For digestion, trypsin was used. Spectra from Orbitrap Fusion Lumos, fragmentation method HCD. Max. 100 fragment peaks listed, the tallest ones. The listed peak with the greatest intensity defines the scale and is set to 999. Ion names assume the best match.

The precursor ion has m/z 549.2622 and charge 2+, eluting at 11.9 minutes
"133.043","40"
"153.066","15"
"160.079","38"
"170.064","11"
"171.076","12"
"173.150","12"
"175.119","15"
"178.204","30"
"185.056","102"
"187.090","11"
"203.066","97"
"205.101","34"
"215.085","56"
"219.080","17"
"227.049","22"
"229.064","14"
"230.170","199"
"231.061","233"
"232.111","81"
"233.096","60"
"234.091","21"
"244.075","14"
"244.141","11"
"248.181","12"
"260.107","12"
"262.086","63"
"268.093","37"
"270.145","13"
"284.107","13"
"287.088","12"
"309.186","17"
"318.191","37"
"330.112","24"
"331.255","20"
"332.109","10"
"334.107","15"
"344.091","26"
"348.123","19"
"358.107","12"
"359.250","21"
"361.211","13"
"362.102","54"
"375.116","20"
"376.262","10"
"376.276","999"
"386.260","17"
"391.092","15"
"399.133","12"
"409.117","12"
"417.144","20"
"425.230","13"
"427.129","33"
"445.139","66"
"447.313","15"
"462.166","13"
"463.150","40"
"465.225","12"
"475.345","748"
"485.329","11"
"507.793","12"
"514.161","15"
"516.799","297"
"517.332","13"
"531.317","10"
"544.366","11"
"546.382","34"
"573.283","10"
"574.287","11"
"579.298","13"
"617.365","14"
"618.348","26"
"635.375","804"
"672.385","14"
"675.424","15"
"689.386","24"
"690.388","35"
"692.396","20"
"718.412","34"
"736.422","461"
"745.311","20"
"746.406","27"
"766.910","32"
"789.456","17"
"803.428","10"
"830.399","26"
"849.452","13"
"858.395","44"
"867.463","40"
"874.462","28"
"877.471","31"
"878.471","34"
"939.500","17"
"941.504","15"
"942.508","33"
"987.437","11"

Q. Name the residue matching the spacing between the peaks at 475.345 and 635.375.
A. It works out to 160.030, which fits cysteine (C) with carbamidomethylation (residue mass 160.031).

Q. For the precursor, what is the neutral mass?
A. Neutral mass = 2 × (m/z − 1.00728) = 1096.510 Da.

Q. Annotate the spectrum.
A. C(cam) immonium (133.043), a2 (203.066), internal MT-CO (205.101), internal MT-H2O (215.085), intact tag (230.170), b2 (231.061), internal C(+57.02)V-CO (232.111), internal MT (233.096), internal TC(+57.02)-CO (234.091), internal TC(+57.02)-H2O (244.075), internal C(+57.02)V (260.107), internal TC(+57.02) (262.086), internal DMT-H2O (330.112), a3 (334.107), b3-H2O (344.091), internal DMT (348.123), y1-NH3 (359.250), b3 (362.102), y1 (376.276), y5-H2O²⁺ (425.230), b4-H2O (445.139), b4 (463.150), y2 (475.345), y3-H2O (617.365), y3-NH3 (618.348), y3 (635.375), y4-H2O (718.412), y4 (736.422), y5-H2O (849.452), y5 (867.463)

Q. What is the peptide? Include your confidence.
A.
#1 DDMTC(+57.02)VK(+229.16) [0.98]

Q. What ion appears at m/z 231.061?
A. The ion at m/z 231.061 is b2, corresponding to the first 2 residues (DD), charge 1+.

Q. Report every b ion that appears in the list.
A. b2, b3 and b4.

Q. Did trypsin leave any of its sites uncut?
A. No missed sites.